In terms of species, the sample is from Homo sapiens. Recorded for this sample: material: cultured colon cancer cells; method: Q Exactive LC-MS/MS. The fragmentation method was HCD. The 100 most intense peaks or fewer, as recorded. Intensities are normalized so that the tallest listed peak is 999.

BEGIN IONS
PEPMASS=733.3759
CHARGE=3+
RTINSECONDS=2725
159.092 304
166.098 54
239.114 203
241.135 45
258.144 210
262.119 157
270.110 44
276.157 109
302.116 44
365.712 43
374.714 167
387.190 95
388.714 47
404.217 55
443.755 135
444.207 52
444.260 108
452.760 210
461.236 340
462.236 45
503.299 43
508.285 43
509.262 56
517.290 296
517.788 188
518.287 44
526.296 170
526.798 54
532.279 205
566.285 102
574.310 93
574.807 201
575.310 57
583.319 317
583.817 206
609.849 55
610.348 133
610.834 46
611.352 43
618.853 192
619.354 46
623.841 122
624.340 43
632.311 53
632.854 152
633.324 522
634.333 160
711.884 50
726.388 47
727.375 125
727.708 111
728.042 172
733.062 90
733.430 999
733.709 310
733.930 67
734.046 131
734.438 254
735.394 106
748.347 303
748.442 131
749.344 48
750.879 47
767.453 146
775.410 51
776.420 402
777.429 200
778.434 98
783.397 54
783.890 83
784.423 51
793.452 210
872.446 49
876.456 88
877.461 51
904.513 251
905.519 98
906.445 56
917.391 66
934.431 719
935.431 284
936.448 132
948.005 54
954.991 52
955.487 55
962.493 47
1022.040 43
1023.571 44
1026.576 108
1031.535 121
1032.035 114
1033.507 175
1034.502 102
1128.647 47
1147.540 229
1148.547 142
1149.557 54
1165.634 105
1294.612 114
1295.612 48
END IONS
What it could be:
  HTNRGPIKFNVWDTAGQEK (almost certain)
Mods: none; Elemental formula: C97H148N30O29; Calculated monoisotopic mass: 2197.1028 Da; Matched intensity: 64%; Backbone bonds with an ion: 14 of 18; Protein match: GTP-binding nuclear protein Ran (RAN, P62826); Species: Homo sapiens
Fragment assignments: 276.16 y2, 404.22 y3, 461.24 y4, 532.28 y5, 633.32 y6, 748.35 y7, 934.43 y8, 1033.51 y9, 1147.54 y10, 1294.61 y11, 239.11 b2, 509.26 b4, 566.29 b5, 776.42 b7, 388.71 b7²⁺, 904.51 b8, 452.76 b8²⁺, 526.30 b9²⁺, 1165.63 b10, 583.32 b10²⁺, 632.85 b11²⁺, 783.40 b13²⁺, 258.14 y2-H2O, 387.19 y3-NH3, 444.21 y4-NH3, 917.39 y8-NH3, 1022.04 y18-H2O²⁺, 443.76 b8-H2O²⁺, 517.29 b9-H2O²⁺, 574.31 b10-H2O²⁺, 574.81 b10-NH3²⁺, 623.84 b11-H2O²⁺, 727.38 prec-H2O³⁺, 262.12 int FN, 302.12 int WD, 503.30 int IKFN, 159.09 W immonium, 444.26 b8-H2O²⁺ isotope, 462.24 y4 isotope, 517.79 b9-H2O²⁺ isotope, 518.29 b9-H2O²⁺ 2nd isotope, 526.80 b9²⁺ isotope, 575.31 b10-NH3²⁺ isotope, 583.82 b10²⁺ isotope, 624.34 b11-H2O²⁺ isotope, 727.71 prec-H2O³⁺ isotope, 728.04 prec-H2O³⁺ 2nd isotope, 749.34 y7 isotope, 777.43 b7 isotope, 778.43 b7 2nd isotope, 905.52 b8 isotope, 935.43 y8 isotope, 1034.50 y9 isotope, 1148.55 y10 isotope, 1149.56 y10 2nd isotope, 1295.61 y11 isotope